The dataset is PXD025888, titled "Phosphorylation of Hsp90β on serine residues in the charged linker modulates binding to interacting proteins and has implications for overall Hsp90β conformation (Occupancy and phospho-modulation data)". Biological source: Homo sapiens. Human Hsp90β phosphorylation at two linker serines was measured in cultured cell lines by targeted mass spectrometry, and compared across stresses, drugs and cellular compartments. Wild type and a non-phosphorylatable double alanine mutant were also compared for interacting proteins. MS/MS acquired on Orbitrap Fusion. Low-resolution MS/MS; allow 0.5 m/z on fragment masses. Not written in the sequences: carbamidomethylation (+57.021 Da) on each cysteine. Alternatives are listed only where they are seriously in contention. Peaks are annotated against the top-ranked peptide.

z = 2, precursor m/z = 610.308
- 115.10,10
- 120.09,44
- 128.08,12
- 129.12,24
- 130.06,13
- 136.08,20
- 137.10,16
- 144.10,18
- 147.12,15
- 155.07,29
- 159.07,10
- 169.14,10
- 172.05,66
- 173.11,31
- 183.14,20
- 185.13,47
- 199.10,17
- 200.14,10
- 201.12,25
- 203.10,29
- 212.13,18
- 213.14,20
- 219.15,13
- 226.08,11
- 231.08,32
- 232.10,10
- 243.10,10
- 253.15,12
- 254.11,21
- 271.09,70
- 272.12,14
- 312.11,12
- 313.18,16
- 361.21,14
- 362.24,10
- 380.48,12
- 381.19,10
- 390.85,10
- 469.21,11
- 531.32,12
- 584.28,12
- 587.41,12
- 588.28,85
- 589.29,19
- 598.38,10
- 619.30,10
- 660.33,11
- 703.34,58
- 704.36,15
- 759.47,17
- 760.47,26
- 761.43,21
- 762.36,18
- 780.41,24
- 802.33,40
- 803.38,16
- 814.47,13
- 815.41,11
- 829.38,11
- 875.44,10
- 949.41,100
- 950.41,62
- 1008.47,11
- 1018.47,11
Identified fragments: y1 at 185.13 | y2 at 313.18 | y4 at 531.32 | y5 at 588.28 | y6 at 703.34 | y7 at 802.33 | y8 at 949.41 | b2 at 172.05 | b3 at 271.09 | b8 at 760.47 | b2-NH3 at 155.07 | b3-H2O at 253.15 | b3-NH3 at 254.11 | b10-NH3 at 1018.47 | a2 at 144.10 | a3 at 243.10 | immonium F at 120.09 | y5 13C at 589.29 | y6 13C at 704.36 | y7 13C at 803.38 | y8 13C at 950.41
Best hit: NGVFVDGAFQR[Label:13C(6)15N(4)]
Reliability: 0.99
Runners-up: none
Chemical formula: C48[13C]6H80N12[15N]4O16; Monoisotopic mass: 1218.6021 Da; Backbone bonds with an ion: 9 of 10; From protein: Forkhead box protein K1 (FOXK1, P85037); Order taken from the database: N1-G2